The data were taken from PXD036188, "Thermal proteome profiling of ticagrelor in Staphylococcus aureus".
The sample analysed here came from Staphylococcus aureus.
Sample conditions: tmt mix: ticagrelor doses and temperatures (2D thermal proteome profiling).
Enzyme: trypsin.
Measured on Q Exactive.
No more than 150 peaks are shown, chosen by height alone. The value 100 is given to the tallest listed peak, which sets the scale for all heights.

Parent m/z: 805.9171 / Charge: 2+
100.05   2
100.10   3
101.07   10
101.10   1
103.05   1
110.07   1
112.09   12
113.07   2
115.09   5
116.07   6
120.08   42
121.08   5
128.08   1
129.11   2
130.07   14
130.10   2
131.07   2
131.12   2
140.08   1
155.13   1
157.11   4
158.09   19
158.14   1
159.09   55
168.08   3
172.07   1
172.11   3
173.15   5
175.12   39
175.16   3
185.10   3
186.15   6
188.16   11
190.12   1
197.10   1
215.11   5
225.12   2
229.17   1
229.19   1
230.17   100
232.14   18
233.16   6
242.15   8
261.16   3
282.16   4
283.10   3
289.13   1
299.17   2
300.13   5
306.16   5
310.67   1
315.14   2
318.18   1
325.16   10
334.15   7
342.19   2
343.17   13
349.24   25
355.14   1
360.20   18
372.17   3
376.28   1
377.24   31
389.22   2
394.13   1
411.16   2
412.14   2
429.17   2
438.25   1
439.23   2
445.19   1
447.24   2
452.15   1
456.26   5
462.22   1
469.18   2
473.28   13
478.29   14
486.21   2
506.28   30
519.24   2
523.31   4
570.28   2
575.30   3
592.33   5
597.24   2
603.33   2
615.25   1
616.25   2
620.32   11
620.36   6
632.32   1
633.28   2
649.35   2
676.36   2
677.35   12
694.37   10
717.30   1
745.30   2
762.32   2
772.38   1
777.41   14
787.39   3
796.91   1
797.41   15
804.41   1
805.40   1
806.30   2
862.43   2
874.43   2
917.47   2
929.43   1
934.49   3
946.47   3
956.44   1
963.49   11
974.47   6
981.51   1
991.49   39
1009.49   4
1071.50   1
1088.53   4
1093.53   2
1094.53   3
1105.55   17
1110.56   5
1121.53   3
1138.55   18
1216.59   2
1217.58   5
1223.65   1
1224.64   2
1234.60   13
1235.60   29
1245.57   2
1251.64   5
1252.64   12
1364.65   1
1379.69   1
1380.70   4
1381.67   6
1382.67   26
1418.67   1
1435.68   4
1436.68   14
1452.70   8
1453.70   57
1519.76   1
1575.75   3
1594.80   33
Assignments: 175.12 -> y1 +R; 232.14 -> y2 +G; 360.20 -> y3 +Q; 473.28 -> y4 +I; 620.36 -> y5 +F; 934.49 -> y7 +QW; 1105.55 -> y9 +NG; 1234.60 -> y10 +E; 377.24 -> b1 +(+229.16)-F; 506.28 -> b2 +E; 620.32 -> b3 +N; 677.35 -> b4 +G; 991.49 -> b6 +QW; 1138.55 -> b7 +F; 1251.64 -> b8 +I; 1379.69 -> b9 +Q; 157.11 -> y1-H2O; 158.09 -> y1-NH3; 215.11 -> y2-NH3; 342.19 -> y3-H2O; 343.17 -> y3-NH3; 456.26 -> y4-NH3; 603.33 -> y5-NH3; 917.47 -> y7-NH3; 1088.53 -> y9-NH3; 1216.59 -> y10-H2O; 787.39 -> b5-H2O; 974.47 -> b6-NH3; 1121.53 -> b7-NH3; 349.24 -> a1; 478.29 -> a2; 592.33 -> a3; 649.35 -> a4; 963.49 -> a6; 1110.56 -> a7; 796.91 -> prec-H2O++; 172.07 -> int(NG); 233.16 -> int(FI-CO); 242.15 -> int(IQ); 261.16 -> int(FI); 299.17 -> int(IQG); 300.13 -> int(NGQ); 306.16 -> int(WF-CO); 315.14 -> int(QW); 334.15 -> int(WF); 372.17 -> int(GQW); 389.22 -> int(FIQ); 429.17 -> int(ENGQ); 447.24 -> int(WFI); 462.22 -> int(QWF); 486.21 -> int(NGQW); 519.24 -> int(GQWF); 575.30 -> int(QWFI); 101.07 -> imm Q; 112.09 -> imm R-NH3; 120.08 -> imm F; 129.11 -> imm R; 159.09 -> imm W; 230.17 -> whole tag; 121.08 -> imm F isotope
Best candidate: (+229.16)-FENGQWFIQGR
Posterior probability: 0.99
Could also be: none
Calculated mass: 1609.8204 Da; Mass error: -0.5 ppm; Share of listed intensity explained: 62%; Bonds covered: 9 of 10; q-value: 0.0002; Observed mass: 1609.820 Da; Order not shown by the fragments: Q5-W6